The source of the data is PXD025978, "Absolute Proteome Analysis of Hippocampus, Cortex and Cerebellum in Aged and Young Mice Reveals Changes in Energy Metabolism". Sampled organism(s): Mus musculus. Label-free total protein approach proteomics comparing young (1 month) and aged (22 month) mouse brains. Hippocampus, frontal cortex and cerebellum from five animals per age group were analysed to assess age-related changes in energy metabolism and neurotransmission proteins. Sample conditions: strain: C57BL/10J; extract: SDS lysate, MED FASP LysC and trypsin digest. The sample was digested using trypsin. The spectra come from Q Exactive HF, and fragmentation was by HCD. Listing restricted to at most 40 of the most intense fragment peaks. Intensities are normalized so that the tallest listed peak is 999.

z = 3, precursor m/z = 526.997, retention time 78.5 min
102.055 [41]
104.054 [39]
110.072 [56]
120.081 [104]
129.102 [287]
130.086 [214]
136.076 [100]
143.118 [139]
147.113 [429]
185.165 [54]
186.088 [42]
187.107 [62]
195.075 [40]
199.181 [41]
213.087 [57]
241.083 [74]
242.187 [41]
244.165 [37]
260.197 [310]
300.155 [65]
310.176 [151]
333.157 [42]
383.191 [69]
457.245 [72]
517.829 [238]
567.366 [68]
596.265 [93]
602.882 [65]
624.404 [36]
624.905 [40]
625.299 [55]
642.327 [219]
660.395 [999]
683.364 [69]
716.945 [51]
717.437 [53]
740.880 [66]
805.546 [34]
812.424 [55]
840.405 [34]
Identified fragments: y1-H2O at 129.102; y1-NH3 at 130.086; y1 at 147.113; int PD at 213.087; y2-H2O at 242.187; y2 at 260.197; int ADL at 300.155; int PDVA at 383.191; b9^2 at 517.829; b10^2 at 567.366; b11^2 at 602.882; b12^2 at 660.395; b13^2 at 716.945; b7-NH3 at 805.546
Hits:
#1 LRGIRIIPDVADLK (90%)
Modifications: none
Formula: C71H127N21O19
Cleavages seen: 5 of 13
Protein match: Protein EFR3 homolog A (Efr3a, Q8BG67)
Protein's organism: Mus musculus
Precursor neutral mass: 1577.969 Da